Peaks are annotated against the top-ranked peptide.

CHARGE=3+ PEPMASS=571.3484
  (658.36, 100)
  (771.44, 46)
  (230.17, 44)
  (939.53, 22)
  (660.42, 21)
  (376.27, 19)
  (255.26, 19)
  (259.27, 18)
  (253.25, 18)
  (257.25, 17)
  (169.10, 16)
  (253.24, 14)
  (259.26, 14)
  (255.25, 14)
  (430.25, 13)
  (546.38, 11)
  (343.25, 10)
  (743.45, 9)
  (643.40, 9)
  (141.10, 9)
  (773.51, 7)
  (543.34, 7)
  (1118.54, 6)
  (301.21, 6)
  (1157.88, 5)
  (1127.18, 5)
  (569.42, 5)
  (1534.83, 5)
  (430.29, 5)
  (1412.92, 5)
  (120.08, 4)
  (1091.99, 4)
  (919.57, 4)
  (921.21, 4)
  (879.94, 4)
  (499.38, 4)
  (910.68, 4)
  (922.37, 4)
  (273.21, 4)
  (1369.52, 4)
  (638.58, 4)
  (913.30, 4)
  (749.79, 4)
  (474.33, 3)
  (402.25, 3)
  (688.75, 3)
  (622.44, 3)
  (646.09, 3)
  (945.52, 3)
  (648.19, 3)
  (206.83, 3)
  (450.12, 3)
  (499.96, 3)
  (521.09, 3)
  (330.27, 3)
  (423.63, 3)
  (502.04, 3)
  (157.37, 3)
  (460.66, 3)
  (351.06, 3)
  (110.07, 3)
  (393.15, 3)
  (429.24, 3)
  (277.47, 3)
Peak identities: y1 = 376.27; y3 = 546.38; y4 = 660.42; y5 = 773.51; b1 = 301.21; b2 = 430.25; b3 = 543.34; b4 = 658.36; b5 = 771.44; b7 = 939.53; y4-NH3 = 643.40; a1 = 273.21; a2 = 402.25; a5 = 743.45; internal PA-CO = 141.10; internal PA = 169.10; whole tag = 230.17
First choice: [TMT6plex]-AEIDIPAINGLK[TMT6plex]
Confidence in the match: almost certain
PTMs: a TMT 6/10/11-plex tag on the N-terminus and a TMT 6/10/11-plex tag on K12 | Molecular formula: C72[13C]8H136N16[15N]2O22 | Theoretical neutral mass: 1711.0286 Da | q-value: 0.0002 | Residues the ladder does not order: P6-A7, G10-L11

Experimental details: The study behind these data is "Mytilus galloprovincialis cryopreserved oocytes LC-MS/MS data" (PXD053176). Sample from Mytilus galloprovincialis. The sample: material: oocytes; multiplexed conditions: seawater control, DMSO 1.5 M, ethylene glycol 1.5 M, each cryoprotectant with flash freezing or monitored slow freezing; fraction: 5. Proteolysis: trypsin. Instrument | LTQ Orbitrap Elite.